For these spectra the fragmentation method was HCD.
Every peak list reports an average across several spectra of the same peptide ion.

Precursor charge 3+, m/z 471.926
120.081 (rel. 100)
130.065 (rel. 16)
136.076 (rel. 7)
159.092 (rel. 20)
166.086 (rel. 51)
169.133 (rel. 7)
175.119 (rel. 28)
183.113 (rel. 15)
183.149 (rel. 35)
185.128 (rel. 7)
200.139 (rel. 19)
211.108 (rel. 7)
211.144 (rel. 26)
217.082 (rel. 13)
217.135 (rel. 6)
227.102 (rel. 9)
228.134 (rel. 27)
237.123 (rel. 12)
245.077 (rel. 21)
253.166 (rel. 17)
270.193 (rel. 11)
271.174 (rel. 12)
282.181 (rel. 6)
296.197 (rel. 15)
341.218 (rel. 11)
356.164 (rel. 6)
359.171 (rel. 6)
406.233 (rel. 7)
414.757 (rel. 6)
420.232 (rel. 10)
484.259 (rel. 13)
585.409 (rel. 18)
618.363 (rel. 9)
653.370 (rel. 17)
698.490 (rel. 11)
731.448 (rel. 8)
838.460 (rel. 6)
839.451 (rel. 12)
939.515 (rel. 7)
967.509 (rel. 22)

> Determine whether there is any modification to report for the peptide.
No modification to report.

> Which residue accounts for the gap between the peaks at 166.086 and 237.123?
A difference of 71.037 is observed; it matches alanine (A), residue mass 71.037.

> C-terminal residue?
Phenylalanine (F).

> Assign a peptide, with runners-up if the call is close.
LRPQTGWQPLAF
ID confidence: very high, 99%
Competing matches: n/a

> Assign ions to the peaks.
| m/z | ion |
|---|---|
| 166.086 | y1 |
| 237.123 | y2 |
| 270.193 | b2 |
| 653.370 | b6 |
| 839.451 | b7 |
| 420.232 | b7 2+ |
| 967.509 | b8 |
| 484.259 | b8 2+ |
| 253.166 | b2-NH3 |
| 175.119 | b3-H2O 2+ |
| 939.515 | a8 |
| 183.149 | int(PL-CO) |
| 185.128 | int(LA) |
| 211.144 | int(PL) |
| 282.181 | int(PLA) |
| 120.081 | immonium F |
| 159.092 | immonium W |

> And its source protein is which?
Respiratory nitrate reductase 1 alpha chain (narG, P09152), residues 584 to 595.

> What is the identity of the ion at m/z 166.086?
Ion y1 is the peak at m/z 166.086: the last residue (F), charge 1+.